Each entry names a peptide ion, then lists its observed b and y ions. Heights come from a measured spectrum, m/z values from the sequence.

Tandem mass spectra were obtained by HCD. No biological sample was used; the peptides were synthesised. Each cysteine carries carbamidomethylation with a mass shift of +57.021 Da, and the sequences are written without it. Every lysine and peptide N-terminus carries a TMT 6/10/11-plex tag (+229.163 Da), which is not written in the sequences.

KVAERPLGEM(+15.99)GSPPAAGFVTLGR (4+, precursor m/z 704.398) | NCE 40
(175.119 190)(y(1)) (232.140 90)(y(2)) (294.218 50)(b(1)++)
(343.752 30)(b(2)++) (345.224 90)(y(3)) (379.270 20)(b(3)++)
(437.283 20)(b(8)+++) (443.792 50)(b(4)++) (446.272 350)(y(4))
(480.298 140)(b(9)+++) (494.782 140)(y(10)++) (521.842 60)(b(5)++)
(529.309 120)(b(10)+++) (543.309 330)(y(11)++) (545.341 310)(y(5))
(548.317 140)(b(11)+++) (577.327 290)(b(12)+++) (587.428 70)(b(1))
(609.678 40)(b(13)+++) (626.911 20)(b(7)++) (655.421 30)(b(8)++)
(665.708 20)(b(15)+++) (686.497 20)(b(2)) (689.387 10)(b(16)+++)
(692.409 150)(y(6)) (719.943 220)(b(9)++) (749.430 519)(y(7))
(757.417 10)(b(18)+++) (757.534 10)(b(3)) (793.460 30)(b(10)++)
(820.468 879)(y(8)) (821.971 90)(b(11)++) (865.487 310)(b(12)++)
(886.576 40)(b(4)) (891.505 500)(y(9)) (988.557 999)(y(10))
(998.059 30)(b(15)++) (1062.088 30)(b(17)++) (1085.610 280)(y(11))
(1172.642 20)(y(12)) (1229.664 30)(y(13))

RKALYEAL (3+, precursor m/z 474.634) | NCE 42
(132.102 999)(y(1)) (193.639 40)(b(1)++) (203.139 290)(y(2))
(372.268 130)(b(2)++) (386.271 150)(b(1)) (407.787 300)(b(3)++)
(464.329 609)(b(4)++) (518.816 130)(y(7)++) (545.860 559)(b(5)++)
(610.382 899)(b(6)++) (645.900 50)(b(7)++) (927.650 30)(b(4))

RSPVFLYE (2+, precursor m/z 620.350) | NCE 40
(148.060 120)(y(1)) (311.124 400)(y(2)) (335.216 280)(b(4)++)
(386.271 80)(b(1)) (408.750 999)(b(5)++) (465.292 440)(b(6)++)
(473.303 60)(b(2)) (546.824 70)(b(7)++) (669.424 220)(b(4))
(816.493 539)(b(5)) (929.577 160)(b(6))

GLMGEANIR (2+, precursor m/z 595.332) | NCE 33
(175.119 869)(y(1)) (287.192 270)(b(1)) (288.203 130)(y(2))
(400.276 400)(b(2)) (473.283 739)(y(4)) (531.316 410)(b(3))
(588.338 210)(b(4)) (602.326 60)(y(5)) (659.347 210)(y(6))
(717.380 929)(b(5)) (788.417 390)(b(6)) (790.388 350)(y(7))
(902.460 999)(b(7)) (903.472 480)(y(8)) (1015.544 290)(b(8))

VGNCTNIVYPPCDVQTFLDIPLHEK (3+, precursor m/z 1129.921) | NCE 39
(321.692 230)(y(3)++) (329.239 110)(b(1)) (376.276 360)(y(1))
(378.234 30)(y(4)++) (386.260 40)(b(2)) (426.761 150)(y(5)++)
(483.303 50)(y(6)++) (500.303 110)(b(3)) (505.318 450)(y(2))
(642.377 490)(y(3)) (660.334 120)(b(4)) (755.461 90)(y(4))
(761.381 110)(b(5)) (852.514 999)(y(5)) (875.424 809)(b(6))
(965.598 210)(y(6)) (988.508 659)(b(7)) (1069.561 60)(y(16)++)
(1080.625 120)(y(7)) (1087.577 769)(b(8)) (1193.709 80)(y(8))
(1250.640 509)(b(9)) (1340.778 60)(y(9)) (1441.825 50)(y(10))

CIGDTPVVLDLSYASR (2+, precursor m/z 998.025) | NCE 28
(175.119 110)(y(1)) (333.188 30)(y(3)) (390.201 330)(b(1))
(496.251 20)(y(4)) (503.285 220)(b(2)) (560.306 70)(b(3))
(583.283 40)(y(5)) (675.333 999)(b(4)) (696.367 609)(y(6))
(776.381 260)(b(5)) (811.394 50)(y(7)) (924.479 100)(y(8))
(972.502 120)(b(7)) (1023.547 50)(y(9)) (1071.571 70)(b(8))
(1184.655 30)(b(9)) (1219.668 170)(y(11)) (1299.682 190)(b(10))
(1320.716 330)(y(12)) (1492.764 50)(y(14)) (1605.848 40)(y(15))

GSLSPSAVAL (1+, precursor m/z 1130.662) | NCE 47
(132.102 10)(y(1)) (203.139 20)(y(2)) (287.192 420)(b(1))
(374.224 999)(b(2)) (487.308 320)(b(3)) (574.340 250)(b(4))
(671.393 10)(b(5)) (758.425 60)(b(6))

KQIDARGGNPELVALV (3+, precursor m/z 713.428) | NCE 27
(231.170 416)(y(2)) (302.207 83)(y(3)) (472.302 125)(b(4)++)
(699.915 83)(b(9)++) (812.962 250)(b(11)++) (869.504 541)(b(12)++)
(919.038 541)(b(13)++) (943.598 42)(b(4)) (954.557 999)(b(14)++)
(1011.099 83)(b(15)++)

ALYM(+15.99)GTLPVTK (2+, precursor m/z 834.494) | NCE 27
(301.207 368)(b(1)) (376.276 289)(y(1)) (414.291 500)(b(2))
(477.323 289)(y(2)) (577.355 315)(b(3)) (673.445 999)(y(4))
(724.390 131)(b(4)) (781.412 53)(b(5)) (786.529 210)(y(5))
(882.459 131)(b(6)) (887.576 53)(y(6)) (944.598 184)(y(7))
(995.543 263)(b(7)) (1091.633 79)(y(8)) (1191.665 79)(b(9))
(1254.697 105)(y(9)) (1292.712 26)(b(10)) (1367.781 53)(y(10))

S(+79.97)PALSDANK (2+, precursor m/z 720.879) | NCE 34
(376.276 240)(y(1)) (397.169 999)(b(1)) (490.319 150)(y(2))
(522.798 50)(y(8)++) (561.356 589)(y(3)) (565.258 110)(b(3))
(676.383 150)(y(4)) (678.343 110)(b(4)) (763.415 380)(y(5))
(876.499 170)(y(6)) (880.401 100)(b(6)) (947.536 70)(y(7))
(1044.589 889)(y(8)) (1065.482 20)(b(8))

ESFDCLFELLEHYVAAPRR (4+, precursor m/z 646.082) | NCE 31
(175.119 60)(y(1)) (323.851 10)(y(8)+++) (359.213 20)(b(1))
(404.560 30)(y(10)+++) (416.743 30)(y(7)++) (428.273 20)(y(3))
(442.254 60)(y(11)+++) (446.245 80)(b(2)) (485.272 220)(y(8)++)
(499.310 10)(y(4)) (534.291 120)(y(13)+++) (549.794 230)(y(9)++)
(570.347 30)(y(5)) (571.986 20)(y(14)+++) (593.313 130)(b(3))
(606.336 430)(y(10)++) (625.330 10)(y(15)+++) (662.878 519)(y(11)++)
(669.415 20)(y(6)) (708.340 300)(b(4)) (727.399 749)(y(12)++)
(800.933 999)(y(13)++) (832.479 20)(y(7)) (857.475 150)(y(14)++)
(868.371 519)(b(5)) (937.491 40)(y(15)++) (981.455 410)(b(6))
(995.004 10)(y(16)++) (1128.523 50)(b(7)) (1257.566 70)(b(8))
(1370.650 20)(b(9))

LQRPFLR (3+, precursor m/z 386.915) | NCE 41
(175.119 999)(y(1)) (218.139 50)(y(3)++) (266.666 80)(y(4)++)
(288.203 290)(y(2)) (314.211 110)(b(3)++) (343.254 579)(b(1))
(344.716 20)(y(5)++) (362.737 70)(b(4)++) (408.746 70)(y(6)++)
(435.271 340)(y(3)) (436.271 110)(b(5)++) (471.313 320)(b(2))
(532.324 799)(y(4)) (688.425 40)(y(5)) (724.467 10)(b(4))

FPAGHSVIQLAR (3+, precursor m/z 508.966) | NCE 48
(175.119 380)(y(1)) (246.156 70)(y(2)) (359.240 70)(y(3))
(370.208 100)(b(5)++) (377.239 999)(b(1)) (413.724 100)(b(6)++)
(474.291 120)(b(2)) (487.299 130)(y(4)) (545.328 380)(b(3))
(600.383 180)(y(5)) (602.350 809)(b(4)) (699.451 90)(y(6))
(739.409 10)(b(5)) (786.483 180)(y(7))

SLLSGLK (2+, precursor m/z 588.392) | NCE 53
(317.202 999)(b(1)) (376.276 350)(y(1)) (430.286 529)(b(2))
(489.360 60)(y(2)) (543.370 190)(b(3)) (546.381 90)(y(3))
(630.402 90)(b(4)) (633.413 110)(y(4)) (687.424 80)(b(5))
(746.497 30)(y(5)) (859.581 10)(y(6))